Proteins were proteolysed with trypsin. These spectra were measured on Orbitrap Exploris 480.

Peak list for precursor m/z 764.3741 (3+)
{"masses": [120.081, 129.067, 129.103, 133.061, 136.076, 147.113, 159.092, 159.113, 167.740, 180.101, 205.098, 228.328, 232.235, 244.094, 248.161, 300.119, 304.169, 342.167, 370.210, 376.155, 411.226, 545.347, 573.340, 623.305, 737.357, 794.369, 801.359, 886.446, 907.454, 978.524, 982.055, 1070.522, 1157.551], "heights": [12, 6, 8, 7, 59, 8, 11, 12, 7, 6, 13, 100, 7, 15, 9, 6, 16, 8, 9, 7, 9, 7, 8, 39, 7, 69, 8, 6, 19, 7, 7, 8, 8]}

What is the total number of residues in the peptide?
21 residues long.

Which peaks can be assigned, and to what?
120.081 (imm(F)), 129.103 (y1-H2O), 136.076 (imm(Y)), 147.113 (y1), 205.098 (b2), 248.161 (y2), 304.169 (b3), 376.155 (int PDY), 411.226 (y3), 545.347 (a6), 573.340 (b6), 623.305 (y5), 737.357 (y6), 794.369 (y7), 907.454 (y8), 1070.522 (y9), 1157.551 (y10)

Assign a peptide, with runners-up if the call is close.
FGVVGLTTEETSYLGNPDYTK (99%)

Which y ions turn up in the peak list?
y1, y2, y3, y5, y6, y7, y8, y9 and y10.

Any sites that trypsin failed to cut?
Missed cleavages: none.